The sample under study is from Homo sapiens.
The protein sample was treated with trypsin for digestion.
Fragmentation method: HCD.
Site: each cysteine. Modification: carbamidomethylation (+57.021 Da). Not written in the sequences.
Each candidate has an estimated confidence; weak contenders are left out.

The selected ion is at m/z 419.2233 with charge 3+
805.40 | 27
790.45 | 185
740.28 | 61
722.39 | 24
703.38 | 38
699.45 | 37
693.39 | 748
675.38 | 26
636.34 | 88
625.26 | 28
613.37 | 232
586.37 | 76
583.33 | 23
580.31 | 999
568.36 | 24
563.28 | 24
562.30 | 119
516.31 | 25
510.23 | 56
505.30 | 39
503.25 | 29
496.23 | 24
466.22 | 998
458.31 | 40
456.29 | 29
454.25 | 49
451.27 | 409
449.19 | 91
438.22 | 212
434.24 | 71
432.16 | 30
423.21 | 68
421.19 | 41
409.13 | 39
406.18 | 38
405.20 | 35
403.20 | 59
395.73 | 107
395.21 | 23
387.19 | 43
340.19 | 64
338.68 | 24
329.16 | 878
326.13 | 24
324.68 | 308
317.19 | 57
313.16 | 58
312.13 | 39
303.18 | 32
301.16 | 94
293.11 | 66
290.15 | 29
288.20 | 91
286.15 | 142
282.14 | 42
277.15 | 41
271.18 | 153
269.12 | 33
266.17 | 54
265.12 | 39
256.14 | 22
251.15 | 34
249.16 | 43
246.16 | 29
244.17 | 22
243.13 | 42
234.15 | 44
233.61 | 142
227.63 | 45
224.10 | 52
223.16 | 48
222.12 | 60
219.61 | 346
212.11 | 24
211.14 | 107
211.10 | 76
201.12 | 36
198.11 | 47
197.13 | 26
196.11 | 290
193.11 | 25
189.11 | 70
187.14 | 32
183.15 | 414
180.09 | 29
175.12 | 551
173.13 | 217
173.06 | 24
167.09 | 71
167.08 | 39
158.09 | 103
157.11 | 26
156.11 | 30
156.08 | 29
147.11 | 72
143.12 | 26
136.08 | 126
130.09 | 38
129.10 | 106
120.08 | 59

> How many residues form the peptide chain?
9 amino acid residues.

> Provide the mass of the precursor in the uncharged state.
Mass (neutral) 1254.648 Da, computed as (m/z − 1.00728) × 3.

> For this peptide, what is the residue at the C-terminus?
R, arginine.

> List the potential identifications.
1) [Carbamyl]-ERHPLEYLR (confident, 99%)

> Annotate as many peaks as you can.
y4 580.31 | b3 466.22 | b2 329.16 | y5 693.39 | y1 175.12 | int PL-CO 183.15 | y3 451.27 | a3 438.22 | y6 790.45 | y2-NH3 271.18 | b3^2 233.61 | immonium Y 136.08 | y4-H2O 562.30 | y6^2 395.73 | int PL 211.14 | y1-NH3 158.09 | a2 301.16 | b3-NH3 449.19 | y2 288.20 | y3-NH3 434.24 | int EY 293.11 | int PLE 340.19 | b6^2 403.20 | int YL-CO 249.16 | int LE 243.13 | b4^2 282.14 | int YL 277.15 | int EY-CO 265.12 | b2-NH3 312.13 | int PLEY 503.25 | b2-H2O^2 156.08 | b6 805.40 | y1-H2O 157.11 | y5-H2O 675.38 | b1 173.06 | b5^2 338.68 | y4-NH3 563.28

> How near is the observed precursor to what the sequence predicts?
By calculation the m/z is 419.2229, which means an error of +0.9 ppm.